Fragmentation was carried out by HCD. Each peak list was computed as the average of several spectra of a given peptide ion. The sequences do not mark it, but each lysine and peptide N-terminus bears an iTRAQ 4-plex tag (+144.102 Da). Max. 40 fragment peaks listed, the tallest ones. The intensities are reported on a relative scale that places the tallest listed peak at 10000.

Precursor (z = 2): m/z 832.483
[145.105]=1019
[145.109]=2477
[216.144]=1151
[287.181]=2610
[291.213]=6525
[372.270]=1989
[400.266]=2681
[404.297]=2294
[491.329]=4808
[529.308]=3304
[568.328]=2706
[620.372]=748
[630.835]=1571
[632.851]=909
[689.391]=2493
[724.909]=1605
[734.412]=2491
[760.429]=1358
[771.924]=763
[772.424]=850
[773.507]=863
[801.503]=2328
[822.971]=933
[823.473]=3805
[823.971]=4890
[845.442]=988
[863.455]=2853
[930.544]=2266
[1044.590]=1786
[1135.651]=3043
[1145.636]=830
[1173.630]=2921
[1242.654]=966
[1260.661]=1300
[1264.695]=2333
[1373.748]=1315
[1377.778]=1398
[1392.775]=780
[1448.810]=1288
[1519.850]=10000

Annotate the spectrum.
291.213 = y1, 404.297 = y2, 491.329 = y3, 620.372 = y4, 734.412 = y5, 863.455 = y6, 1135.651 = y7, 568.328 = y7++, 1264.695 = y8, 632.851 = y8++, 1377.778 = y9, 689.391 = y9++, 1448.810 = y10, 724.909 = y10++, 216.144 = b1, 287.181 = b2, 400.266 = b3, 529.308 = b4, 801.503 = b5, 930.544 = b6, 1044.590 = b7, 1173.630 = b8, 1260.661 = b9, 630.835 = b9++, 1373.748 = b10, 845.442 = y6-H2O, 1242.654 = b9-H2O, 372.270 = a3, 773.507 = a5, 1145.636 = a8, 823.473 = parent-H2O++, 823.971 = parent-NH3++, 145.109 = tag ion

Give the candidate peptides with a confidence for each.
AALEKENESLK (99%)

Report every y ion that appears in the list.
y1, y2, y3, y4, y5, y6, y7, y8, y9 and y10.

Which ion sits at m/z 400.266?
m/z: 400.266 | Ion: b3 | Description: the first 3 residues (AAL), charge 1+